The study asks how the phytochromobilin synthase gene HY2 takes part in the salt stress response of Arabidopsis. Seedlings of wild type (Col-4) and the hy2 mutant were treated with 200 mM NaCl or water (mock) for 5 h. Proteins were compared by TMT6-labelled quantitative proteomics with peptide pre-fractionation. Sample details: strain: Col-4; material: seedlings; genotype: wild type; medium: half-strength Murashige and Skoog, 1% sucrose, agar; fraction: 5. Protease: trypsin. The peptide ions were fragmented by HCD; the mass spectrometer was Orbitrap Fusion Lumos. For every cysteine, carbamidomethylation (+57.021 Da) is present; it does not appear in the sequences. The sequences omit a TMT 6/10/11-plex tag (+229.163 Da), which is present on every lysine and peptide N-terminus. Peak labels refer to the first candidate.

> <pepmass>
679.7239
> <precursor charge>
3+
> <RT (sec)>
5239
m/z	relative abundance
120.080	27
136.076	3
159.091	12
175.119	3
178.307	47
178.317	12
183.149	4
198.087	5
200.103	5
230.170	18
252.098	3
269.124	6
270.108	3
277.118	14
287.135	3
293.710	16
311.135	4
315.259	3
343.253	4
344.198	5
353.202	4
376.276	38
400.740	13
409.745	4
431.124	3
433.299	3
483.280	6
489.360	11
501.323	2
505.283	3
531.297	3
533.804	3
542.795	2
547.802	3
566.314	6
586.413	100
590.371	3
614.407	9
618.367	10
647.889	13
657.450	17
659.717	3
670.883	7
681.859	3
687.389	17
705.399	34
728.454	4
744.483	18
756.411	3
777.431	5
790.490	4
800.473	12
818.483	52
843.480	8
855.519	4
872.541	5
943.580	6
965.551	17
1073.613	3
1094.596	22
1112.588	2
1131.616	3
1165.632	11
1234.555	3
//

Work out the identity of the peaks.
m/z 376.276: y1+ +K
m/z 489.360: y2+ +L
m/z 586.413: y3+ +P
m/z 293.710: y3++
m/z 657.450: y4+ +A
m/z 744.483: y5+ +S
m/z 872.541: y6+ +Q
m/z 943.580: y7+ +A
m/z 505.283: b3+ +TSS
m/z 618.367: b4+ +L
m/z 705.399: b5+ +S
m/z 818.483: b6+ +L
m/z 965.551: b7+ +F
m/z 1094.596: b8+ +E
m/z 1165.632: b9+ +A
m/z 855.519: y6-NH3+
m/z 687.389: b5-H2O+
m/z 800.473: b6-H2O+
m/z 590.371: a4+
m/z 790.490: a6+
m/z 200.103: internal AQ
m/z 269.124: internal AQS-H2O
m/z 277.118: internal FE
m/z 287.135: internal AQS
m/z 120.080: F immonium
m/z 230.170: whole tag

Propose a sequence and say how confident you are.
- TSSLSLFEAQSAPLK - almost certain, 99%

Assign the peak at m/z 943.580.
m/z 943.580: y7+, the last 7 residues (AQSAPLK), charge 1+.

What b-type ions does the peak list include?
b3, b4, b5, b6, b7, b8 and b9.

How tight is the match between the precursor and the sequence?
Theoretical m/z 679.7259; mass error -3.0 ppm.

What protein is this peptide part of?
(thale cress) hypothetical protein (AT9943_LOCUS170, A0A7G2DS10), residues 240 to 254; number of other genes with the same peptide: 4.